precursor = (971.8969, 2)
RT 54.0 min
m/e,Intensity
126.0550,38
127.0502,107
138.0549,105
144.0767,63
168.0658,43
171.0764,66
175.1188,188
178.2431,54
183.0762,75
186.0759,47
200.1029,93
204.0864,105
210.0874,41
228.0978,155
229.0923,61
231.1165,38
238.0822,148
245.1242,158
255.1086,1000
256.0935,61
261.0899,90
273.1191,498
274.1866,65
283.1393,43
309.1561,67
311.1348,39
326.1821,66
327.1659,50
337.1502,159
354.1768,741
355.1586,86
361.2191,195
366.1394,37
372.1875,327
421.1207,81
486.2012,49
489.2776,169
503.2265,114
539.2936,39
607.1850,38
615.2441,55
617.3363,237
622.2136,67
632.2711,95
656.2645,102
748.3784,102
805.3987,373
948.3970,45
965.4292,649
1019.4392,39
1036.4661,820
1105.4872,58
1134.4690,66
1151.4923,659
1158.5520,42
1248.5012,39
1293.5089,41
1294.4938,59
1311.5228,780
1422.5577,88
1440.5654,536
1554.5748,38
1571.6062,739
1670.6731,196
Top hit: [Carbamidomethyl]-NTVMEC[Carbamidomethyl]DAC[Carbamidomethyl]GMQQSVR (confidence 50%)
Fragment annotation: 175.1188 y1, 274.1866 y2, 361.2191 y3, 489.2776 y4, 617.3363 y5, 748.3784 y6, 805.3987 y7, 965.4292 y8, 1036.4661 y9, 1151.4923 y10, 1311.5228 y11, 656.2645 y11 2+, 1440.5654 y12, 1571.6062 y13, 1670.6731 y14, 273.1191 b2, 372.1875 b3, 503.2265 b4, 632.2711 b5, 948.3970 y8-NH3, 1019.4392 y9-NH3, 1134.4690 y10-NH3, 1293.5089 y11-H2O, 1294.4938 y11-NH3, 1422.5577 y12-H2O, 1554.5748 y13-NH3, 255.1086 b2-H2O, 256.0935 b2-NH3, 354.1768 b3-H2O, 355.1586 b3-NH3, 486.2012 b4-NH3, 615.2441 b5-NH3, 144.0767 a1, 245.1242 a2, 231.1165 internal VM, 261.0899 internal ME, 421.1207 internal MEC[Carbamidomethyl]

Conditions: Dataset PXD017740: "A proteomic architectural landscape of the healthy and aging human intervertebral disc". The sample was sourced from Homo sapiens. Peptides were produced with trypsin as the protease. How were the spectra acquired? On Orbitrap Fusion Lumos, using HCD.